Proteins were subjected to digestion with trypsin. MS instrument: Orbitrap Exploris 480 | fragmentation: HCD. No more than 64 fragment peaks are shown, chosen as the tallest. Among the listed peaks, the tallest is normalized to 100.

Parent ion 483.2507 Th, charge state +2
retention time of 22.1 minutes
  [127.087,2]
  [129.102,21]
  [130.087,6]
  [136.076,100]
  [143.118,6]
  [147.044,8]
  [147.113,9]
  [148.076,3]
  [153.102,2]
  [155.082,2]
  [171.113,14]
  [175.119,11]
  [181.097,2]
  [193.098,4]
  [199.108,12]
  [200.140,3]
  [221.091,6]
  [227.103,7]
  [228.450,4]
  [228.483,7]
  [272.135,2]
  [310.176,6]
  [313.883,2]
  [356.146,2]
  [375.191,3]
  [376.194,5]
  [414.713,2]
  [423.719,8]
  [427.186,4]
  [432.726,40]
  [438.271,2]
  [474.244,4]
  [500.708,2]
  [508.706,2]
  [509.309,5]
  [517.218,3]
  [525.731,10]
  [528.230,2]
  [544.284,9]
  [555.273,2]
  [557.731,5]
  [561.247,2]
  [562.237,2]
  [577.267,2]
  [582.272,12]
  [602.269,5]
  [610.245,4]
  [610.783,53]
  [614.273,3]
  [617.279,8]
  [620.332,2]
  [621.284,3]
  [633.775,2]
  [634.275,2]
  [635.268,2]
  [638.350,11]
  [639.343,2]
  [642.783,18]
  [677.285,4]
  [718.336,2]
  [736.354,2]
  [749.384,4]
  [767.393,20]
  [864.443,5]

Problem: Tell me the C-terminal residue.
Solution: Lysine, written K.

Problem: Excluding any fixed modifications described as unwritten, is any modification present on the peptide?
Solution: No.

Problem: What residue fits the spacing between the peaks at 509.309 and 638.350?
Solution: The gap comes to 129.041. The residue that fits is glutamate (E), residue mass 129.043.

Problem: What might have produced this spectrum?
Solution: TPEEAKYK
Reliability: near certain, 99%

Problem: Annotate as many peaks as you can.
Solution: 147.113 is y1 +K, 310.176 is y2 +Y, 438.271 is y3 +K, 509.309 is y4 +A, 638.350 is y5 +E, 767.393 is y6 +E, 864.443 is y7 +P, 432.726 is y7++, 199.108 is b2 +TP, 528.230 is b5 +EEA, 129.102 is y1-H2O, 130.087 is y1-NH3, 749.384 is y6-H2O, 375.191 is y6-H2O++, 423.719 is y7-H2O++, 181.097 is b2-H2O, 171.113 is a2, 474.244 is prec-H2O++, 200.140 is internal AK, 227.103 is internal PE, 356.146 is internal PEE, 555.273 is internal PEEAK, 718.336 is internal PEEAKY, 136.076 is Imm-Y

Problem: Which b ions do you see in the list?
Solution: b2 and b5.